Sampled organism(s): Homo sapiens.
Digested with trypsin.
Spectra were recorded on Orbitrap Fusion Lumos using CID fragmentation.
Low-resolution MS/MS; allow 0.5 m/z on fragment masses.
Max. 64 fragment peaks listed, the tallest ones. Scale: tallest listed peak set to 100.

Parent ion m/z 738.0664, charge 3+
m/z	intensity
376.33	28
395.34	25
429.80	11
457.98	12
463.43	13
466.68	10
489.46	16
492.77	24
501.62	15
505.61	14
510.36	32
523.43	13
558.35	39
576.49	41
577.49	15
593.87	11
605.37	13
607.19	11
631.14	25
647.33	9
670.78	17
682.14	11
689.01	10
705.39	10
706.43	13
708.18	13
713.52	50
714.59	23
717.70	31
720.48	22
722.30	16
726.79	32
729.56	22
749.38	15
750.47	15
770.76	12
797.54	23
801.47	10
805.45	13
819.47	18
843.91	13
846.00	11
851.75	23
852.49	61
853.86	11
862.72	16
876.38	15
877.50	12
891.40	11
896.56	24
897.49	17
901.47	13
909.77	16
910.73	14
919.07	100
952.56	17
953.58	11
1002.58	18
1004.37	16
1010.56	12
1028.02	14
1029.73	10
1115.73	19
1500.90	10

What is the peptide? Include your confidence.
(tmt)-DEFQFLQAQYHSLK(tmt) (confidence 99%)

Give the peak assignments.
919.07 is b13^2 | 713.52 is y4 | 576.49 is y3 | 558.35 is y3-18 | 376.33 is y1 | 896.56 is b5 | 714.59 is y4 iso1 | 897.49 is b5 iso1 | 489.46 is y2 | 862.72 is b12^2 | 876.38 is y5 | 749.38 is b4 | 577.49 is y3 iso1